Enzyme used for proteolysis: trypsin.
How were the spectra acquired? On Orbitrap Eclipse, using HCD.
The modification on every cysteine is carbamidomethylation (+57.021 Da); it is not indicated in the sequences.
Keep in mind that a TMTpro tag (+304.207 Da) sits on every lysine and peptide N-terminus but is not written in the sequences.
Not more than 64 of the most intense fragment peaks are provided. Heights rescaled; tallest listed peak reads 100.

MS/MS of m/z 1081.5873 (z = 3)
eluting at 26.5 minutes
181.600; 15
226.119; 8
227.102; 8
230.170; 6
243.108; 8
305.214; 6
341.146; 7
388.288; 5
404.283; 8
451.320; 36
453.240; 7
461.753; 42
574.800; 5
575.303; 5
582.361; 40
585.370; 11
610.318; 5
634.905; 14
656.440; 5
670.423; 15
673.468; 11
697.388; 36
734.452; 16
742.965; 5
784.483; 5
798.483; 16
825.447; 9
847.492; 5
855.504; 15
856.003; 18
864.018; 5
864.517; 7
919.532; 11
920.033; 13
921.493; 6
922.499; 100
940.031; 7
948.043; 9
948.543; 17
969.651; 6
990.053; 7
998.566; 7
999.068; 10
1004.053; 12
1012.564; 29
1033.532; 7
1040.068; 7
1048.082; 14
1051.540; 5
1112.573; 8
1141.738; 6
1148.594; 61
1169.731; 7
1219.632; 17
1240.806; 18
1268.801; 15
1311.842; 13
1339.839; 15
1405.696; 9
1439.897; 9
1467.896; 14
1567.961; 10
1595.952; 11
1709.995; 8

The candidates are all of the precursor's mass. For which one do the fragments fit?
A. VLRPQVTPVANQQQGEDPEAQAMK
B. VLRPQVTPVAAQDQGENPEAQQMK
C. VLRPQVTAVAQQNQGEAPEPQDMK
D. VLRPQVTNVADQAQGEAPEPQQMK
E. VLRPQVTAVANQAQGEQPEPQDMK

The answer is VLRPQVTAVAQQNQGEAPEPQDMK, option C. Ion types: b and y; matched: 4 for A, 4 for B, 30 for C, 4 for D and 20 for E.

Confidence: 99%
Annotated peaks: y1 = 451.32; y2 = 582.36; y3 = 697.39; y4 = 825.45; y5 = 922.50; y5(2+) = 461.75; y6 = 1051.54; y7 = 1148.59; y7(2+) = 574.80; y8 = 1219.63; y8(2+) = 610.32; y10 = 1405.70; b1 = 404.28; b3 = 673.47; b8 = 1169.73; b8(2+) = 585.37; b9 = 1268.80; b9(2+) = 634.91; b10 = 1339.84; b10(2+) = 670.42; b11 = 1467.90; b11(2+) = 734.45; b12 = 1595.95; b12(2+) = 798.48; b13 = 1710.00; b13(2+) = 855.50; b14(2+) = 919.53; b15(2+) = 948.04; b16(2+) = 1012.56; b17(2+) = 1048.08; y5-17(2+) = 453.24; y6-18 = 1033.53; b3-17 = 656.44; b16-17(2+) = 1004.05; a8 = 1141.74; a9 = 1240.81; a10 = 1311.84; a11 = 1439.90; a12 = 1567.96; internal-PQ = 226.12; internal-PE = 227.10; internal-QN = 243.11; internal-PQD = 341.15; intact tag = 305.21; y7(2+) M+1 = 575.30; b13(2+) M+1 = 856.00; b14(2+) M+1 = 920.03; b15(2+) M+1 = 948.54